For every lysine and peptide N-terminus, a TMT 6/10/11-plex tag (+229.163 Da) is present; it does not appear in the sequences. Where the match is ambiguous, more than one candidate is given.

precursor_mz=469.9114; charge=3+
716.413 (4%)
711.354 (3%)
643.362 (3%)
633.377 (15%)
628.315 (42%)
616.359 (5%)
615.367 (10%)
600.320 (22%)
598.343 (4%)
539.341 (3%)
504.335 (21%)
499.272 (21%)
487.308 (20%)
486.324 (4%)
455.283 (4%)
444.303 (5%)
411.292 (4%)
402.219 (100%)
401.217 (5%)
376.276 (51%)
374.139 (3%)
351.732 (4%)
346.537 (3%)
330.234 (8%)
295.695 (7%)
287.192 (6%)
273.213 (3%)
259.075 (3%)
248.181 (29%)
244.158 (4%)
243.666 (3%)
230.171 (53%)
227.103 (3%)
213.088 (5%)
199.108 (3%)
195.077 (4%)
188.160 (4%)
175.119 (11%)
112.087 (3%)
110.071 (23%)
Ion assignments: 376.28 y1, 504.34 y2, 633.38 y3, 287.19 b1, 402.22 b2, 499.27 b3, 628.32 b4, 486.32 y2-H2O, 487.31 y2-NH3, 244.16 y2-NH3²⁺, 615.37 y3-H2O, 716.41 y4-CH4SO, 711.35 b5-CH4SO, 600.32 a4, 199.11 int. PE-CO, 213.09 int. DP, 227.10 int. PE, 374.14 int. PEM[Oxidation], 230.17 tag ion
Best candidate: GDPEM[Oxidation]EQK (confident, 99%)
Chemical formula: C53[13C]8H100N12[15N]2O21S
Calculated monoisotopic mass: 1406.7117 Da
Error: +0.5 ppm
Matched intensity: 74%
Source protein: Phosphoribosylformylglycinamidine synthase (PFAS, O15067)
Residues: 487-494
Observed mass: 1406.712 Da
Order not fixed by the main ion series: none

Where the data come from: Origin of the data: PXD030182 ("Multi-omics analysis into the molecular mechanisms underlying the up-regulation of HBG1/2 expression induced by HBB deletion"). Taxonomy: Homo sapiens. Recorded for this sample: strain: HUDEP2; material: cells; mixed conditions: wild type and HBB knockout. Digestion was done with trypsin. Acquired on LTQ Orbitrap with HCD.